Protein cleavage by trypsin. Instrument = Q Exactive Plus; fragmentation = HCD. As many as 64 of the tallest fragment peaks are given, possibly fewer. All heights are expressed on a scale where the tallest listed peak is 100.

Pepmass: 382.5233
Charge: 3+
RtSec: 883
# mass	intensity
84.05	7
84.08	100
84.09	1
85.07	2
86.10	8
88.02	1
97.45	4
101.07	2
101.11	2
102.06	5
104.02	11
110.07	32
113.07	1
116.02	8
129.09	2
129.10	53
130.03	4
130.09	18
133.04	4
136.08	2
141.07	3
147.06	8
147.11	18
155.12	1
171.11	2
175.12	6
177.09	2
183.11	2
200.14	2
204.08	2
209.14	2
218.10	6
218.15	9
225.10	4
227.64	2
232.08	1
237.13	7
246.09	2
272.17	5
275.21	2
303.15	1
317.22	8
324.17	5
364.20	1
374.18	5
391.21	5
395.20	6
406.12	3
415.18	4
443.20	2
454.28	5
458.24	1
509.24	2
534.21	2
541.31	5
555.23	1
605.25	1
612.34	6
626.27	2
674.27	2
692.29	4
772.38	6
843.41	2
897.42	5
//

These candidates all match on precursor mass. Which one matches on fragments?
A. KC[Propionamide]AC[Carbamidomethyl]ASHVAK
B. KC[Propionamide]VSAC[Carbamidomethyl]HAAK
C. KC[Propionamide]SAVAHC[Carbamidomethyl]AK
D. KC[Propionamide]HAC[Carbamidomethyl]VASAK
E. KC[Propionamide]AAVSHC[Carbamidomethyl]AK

A
Matched ions (b and y): 16 for A, 5 for B, 5 for C, 5 for D and 7 for E.

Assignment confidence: good
Fragment matches:
147.11: y(1)
218.15: y(2)
317.22: y(3)
454.28: y(4)
227.64: y(4)++
541.31: y(5)
612.34: y(6)
772.38: y(7)
843.41: y(8)
509.24: y(9)++
303.15: b(2)
374.18: b(3)
534.21: b(4)
605.25: b(5)
692.29: b(6)
415.18: b(7)++
129.10: y(1)-H2O
130.09: y(1)-NH3
200.14: y(2)-H2O
674.27: b(6)-H2O
101.11: a(1)
324.17: int SHV
395.20: int ASHV
406.12: int C[Propionamide]AC[Carbamidomethyl]
84.08: imm(K-NH3)
110.07: imm(H)
133.04: imm(C(cam))